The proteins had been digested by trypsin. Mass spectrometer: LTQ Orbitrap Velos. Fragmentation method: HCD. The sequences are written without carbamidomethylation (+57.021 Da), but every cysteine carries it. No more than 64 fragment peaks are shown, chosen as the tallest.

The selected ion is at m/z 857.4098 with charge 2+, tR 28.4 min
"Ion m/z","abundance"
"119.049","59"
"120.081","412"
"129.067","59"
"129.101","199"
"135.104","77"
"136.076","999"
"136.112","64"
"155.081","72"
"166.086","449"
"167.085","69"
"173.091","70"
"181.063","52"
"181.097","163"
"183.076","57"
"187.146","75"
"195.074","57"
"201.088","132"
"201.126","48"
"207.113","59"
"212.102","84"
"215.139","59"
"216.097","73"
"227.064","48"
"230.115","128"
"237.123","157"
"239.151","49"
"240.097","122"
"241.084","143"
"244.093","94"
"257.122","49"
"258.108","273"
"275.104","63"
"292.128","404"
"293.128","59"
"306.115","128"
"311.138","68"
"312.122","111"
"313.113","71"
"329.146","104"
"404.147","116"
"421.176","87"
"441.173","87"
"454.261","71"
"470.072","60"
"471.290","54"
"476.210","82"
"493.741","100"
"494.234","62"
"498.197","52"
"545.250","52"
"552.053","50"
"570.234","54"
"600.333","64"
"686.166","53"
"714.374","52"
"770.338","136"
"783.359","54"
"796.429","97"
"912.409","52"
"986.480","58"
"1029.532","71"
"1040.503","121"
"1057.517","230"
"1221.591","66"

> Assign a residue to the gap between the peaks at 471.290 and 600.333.
The residue mass of glutamate (E) is 129.043, which matches the gap of 129.043.

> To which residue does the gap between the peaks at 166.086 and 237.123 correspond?
The step is 71.037; alanine (A) has residue mass 71.037 and matches it.

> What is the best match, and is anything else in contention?
KQTIENSQGAYQEAF
Est. probability: 0.99
Runners-up: none close

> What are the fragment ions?
120.081 immonium F | 136.076 immonium Y | 166.086 y1 | 237.123 y2 | 239.151 b2-H2O | 257.122 internal QGA | 292.128 internal GAY | 329.146 internal QEA | 454.261 b4-NH3 | 471.290 b4 | 476.210 y4-H2O | 493.741 b9^2+ | 494.234 y4 | 600.333 b5 | 714.374 b6 | 986.480 b9 | 1029.532 a10 | 1040.503 b10-NH3 | 1057.517 b10

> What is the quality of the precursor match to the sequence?
Calc. m/z 857.4076, error +2.6 ppm.